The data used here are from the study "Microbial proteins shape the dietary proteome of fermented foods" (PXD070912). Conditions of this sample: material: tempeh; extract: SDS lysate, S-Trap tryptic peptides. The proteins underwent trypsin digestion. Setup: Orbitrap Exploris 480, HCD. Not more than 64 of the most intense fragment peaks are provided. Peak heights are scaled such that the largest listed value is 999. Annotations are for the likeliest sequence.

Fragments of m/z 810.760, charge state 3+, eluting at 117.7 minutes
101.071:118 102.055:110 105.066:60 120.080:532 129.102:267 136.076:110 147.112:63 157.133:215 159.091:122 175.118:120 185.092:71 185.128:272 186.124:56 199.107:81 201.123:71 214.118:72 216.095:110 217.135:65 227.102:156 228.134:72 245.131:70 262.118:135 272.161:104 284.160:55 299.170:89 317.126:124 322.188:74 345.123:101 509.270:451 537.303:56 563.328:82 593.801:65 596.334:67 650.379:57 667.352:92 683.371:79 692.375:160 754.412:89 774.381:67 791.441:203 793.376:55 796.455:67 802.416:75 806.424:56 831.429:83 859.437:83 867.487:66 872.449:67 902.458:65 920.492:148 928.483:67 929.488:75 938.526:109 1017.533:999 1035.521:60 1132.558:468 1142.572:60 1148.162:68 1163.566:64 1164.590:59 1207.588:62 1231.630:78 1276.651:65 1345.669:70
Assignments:
- 175.118: y1 +R
- 322.188: y2 +F
- 563.328: y4 +QL
- 692.375: y5 +E
- 791.441: y6 +V
- 920.492: y7 +E
- 1017.533: y8 +P
- 509.270: y8++
- 1132.558: y9 +D
- 1231.630: y10 +V
- 1345.669: y11 +N
- 185.128: b2 +AL
- 272.161: b3 +S
- 796.455: b8
- 867.487: b9 +A
- 938.526: b10 +A
- 537.303: b6-H2O
- 650.379: b7-H2O
- 157.133: a2
- 185.092: internal-SP
- 186.124: internal-NV-CO
- 199.107: internal-PE-CO
- 201.123: internal-LS
- 214.118: internal-NV
- 227.102: internal-PE
- 262.118: internal-FN
- 284.160: internal-PSV
- 101.071: Q immonium
- 102.055: E immonium
- 120.080: F immonium
Candidate peptides:
#1 ALSPSVLQAAFNVDPEVEQLFR (confidence 0.99)
Formula: C110H172N28O34
Bonds covered: 15 of 21
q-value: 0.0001
Neutral mass: 2429.258 Da
Stretches of unproven order: A1-L2, P4-Q8, Q19-L20